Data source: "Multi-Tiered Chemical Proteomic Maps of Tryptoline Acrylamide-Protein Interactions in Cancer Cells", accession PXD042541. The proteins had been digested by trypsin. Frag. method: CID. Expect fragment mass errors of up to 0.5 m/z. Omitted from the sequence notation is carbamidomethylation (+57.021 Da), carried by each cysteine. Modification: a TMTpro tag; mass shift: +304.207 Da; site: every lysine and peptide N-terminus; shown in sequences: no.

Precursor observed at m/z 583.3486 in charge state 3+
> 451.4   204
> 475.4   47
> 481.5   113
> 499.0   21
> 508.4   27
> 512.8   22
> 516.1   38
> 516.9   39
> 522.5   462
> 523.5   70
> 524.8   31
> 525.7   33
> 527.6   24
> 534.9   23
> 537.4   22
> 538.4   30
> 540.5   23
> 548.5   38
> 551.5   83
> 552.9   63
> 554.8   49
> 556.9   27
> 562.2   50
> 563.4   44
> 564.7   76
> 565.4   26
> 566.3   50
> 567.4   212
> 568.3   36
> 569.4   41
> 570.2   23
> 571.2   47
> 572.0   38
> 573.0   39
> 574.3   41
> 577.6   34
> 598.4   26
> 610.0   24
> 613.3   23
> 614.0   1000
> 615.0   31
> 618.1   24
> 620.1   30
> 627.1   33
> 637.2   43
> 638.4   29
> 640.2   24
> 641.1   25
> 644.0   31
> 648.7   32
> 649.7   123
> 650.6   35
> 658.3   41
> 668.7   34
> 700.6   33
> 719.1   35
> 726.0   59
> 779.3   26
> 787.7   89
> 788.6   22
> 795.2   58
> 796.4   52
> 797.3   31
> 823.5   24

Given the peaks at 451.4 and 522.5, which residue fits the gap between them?
For a gap of 71.1, the match is alanine (A), with residue mass 71.0.

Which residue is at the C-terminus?
The residue is lysine (K).

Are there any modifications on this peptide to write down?
The answer is no.

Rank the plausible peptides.
AVPQSPENVAK
Est. probability: 0.98

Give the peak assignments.
y1 451.4
b2 475.4
y6++ 481.5
y2 522.5
y2 isotope 523.5
b9++ 614.0
b10++ 649.7
b5 787.7
b5 isotope 788.6

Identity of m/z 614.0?
Peak at m/z 614.0, assigned b9++: the first 9 residues (AVPQSPENV), charge 2+.

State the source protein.
Intermembrane lipid transfer protein VPS13C (VPS13C, Q709C8), residues 2067 to 2077.